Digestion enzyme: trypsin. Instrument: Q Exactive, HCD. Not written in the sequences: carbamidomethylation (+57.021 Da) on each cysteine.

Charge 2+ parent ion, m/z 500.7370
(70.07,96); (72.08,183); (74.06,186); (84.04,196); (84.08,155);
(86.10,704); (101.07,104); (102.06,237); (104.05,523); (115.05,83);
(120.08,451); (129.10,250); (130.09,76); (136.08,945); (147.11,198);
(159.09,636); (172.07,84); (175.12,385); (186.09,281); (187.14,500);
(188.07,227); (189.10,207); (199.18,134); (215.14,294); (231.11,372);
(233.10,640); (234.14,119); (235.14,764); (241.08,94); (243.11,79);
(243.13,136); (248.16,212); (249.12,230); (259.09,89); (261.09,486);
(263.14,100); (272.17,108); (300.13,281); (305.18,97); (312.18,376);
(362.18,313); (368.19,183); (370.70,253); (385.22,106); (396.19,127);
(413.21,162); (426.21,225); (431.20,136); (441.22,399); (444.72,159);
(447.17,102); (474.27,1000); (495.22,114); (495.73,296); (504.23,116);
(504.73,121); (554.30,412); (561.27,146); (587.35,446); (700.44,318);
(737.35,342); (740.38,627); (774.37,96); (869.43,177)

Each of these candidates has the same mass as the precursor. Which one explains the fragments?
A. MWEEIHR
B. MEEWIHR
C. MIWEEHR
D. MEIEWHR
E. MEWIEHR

Best fit: E
The number of matched b and y ions is 5 for A, 6 for B, 5 for C, 6 for D and 9 for E.

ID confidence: 0.99
Fragment assignments:
ion	m/z
y1	175.12
y2	312.18
y3	441.22
y4	554.30
y5	740.38
y5^2	370.70
y6	869.43
b2	261.09
b3	447.17
y5-NH3^2	362.18
y6-H2O^2	426.21
a2	233.10
imm(E-H2O)	84.04
imm(L/I)	86.10
imm(E)	102.06
imm(M)	104.05
imm(W)	159.09
Another precursor seems to contribute: GGGQIIPTTR, 2+, precursor 500.28. Ions: b2 115.05, b3 172.07, b4 300.13, b5 413.21, y4 474.27, y5 587.35, y6 700.44